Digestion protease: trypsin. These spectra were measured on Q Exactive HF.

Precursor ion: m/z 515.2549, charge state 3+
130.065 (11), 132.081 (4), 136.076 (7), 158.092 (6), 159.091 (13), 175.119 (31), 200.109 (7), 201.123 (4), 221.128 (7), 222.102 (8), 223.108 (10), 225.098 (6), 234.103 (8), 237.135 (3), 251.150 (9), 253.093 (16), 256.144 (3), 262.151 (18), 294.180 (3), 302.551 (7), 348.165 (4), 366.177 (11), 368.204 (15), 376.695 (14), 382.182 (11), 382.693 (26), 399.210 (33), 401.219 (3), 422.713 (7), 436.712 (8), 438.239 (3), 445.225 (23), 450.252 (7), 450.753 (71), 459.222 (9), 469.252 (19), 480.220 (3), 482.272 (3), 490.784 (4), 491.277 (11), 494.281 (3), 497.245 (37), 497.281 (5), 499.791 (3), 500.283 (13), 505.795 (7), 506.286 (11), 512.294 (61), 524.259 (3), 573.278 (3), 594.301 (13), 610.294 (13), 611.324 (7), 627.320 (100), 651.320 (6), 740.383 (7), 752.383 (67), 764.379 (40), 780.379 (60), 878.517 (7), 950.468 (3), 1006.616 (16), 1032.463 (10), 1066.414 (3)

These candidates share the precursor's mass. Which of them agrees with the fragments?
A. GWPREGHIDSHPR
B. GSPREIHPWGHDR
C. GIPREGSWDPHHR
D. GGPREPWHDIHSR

D, which is GGPREPWHDIHSR. Matches (b and y ions) = 2 for A, 1 for B, 1 for C and 17 for D.

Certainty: 99%
Peak annotations:
| m/z | ion |
|---|---|
| 158.092 | y(1)-NH3 |
| 159.091 | imm W |
| 175.119 | y(1) |
| 200.109 | y(3)++ |
| 225.098 | internal HS |
| 251.150 | internal IH |
| 253.093 | internal HD |
| 262.151 | y(2) |
| 366.177 | internal HDI |
| 368.204 | b(4) |
| 382.182 | y(3)-NH3 |
| 382.693 | y(6)++ |
| 399.210 | y(3) |
| 459.222 | b(8)++ |
| 469.252 | a(5) |
| 480.220 | b(5)-NH3 |
| 494.281 | y(4)-H2O |
| 497.245 | b(5) |
| 512.294 | y(4) |
| 524.259 | y(8)++ |
| 573.278 | b(10)++ |
| 594.301 | b(6) |
| 610.294 | y(5)-NH3 |
| 627.320 | y(5) |
| 752.383 | a(7) |
| 764.379 | y(6) |
| 780.379 | b(7) |
| 950.468 | y(7) |
| 1032.463 | b(9) |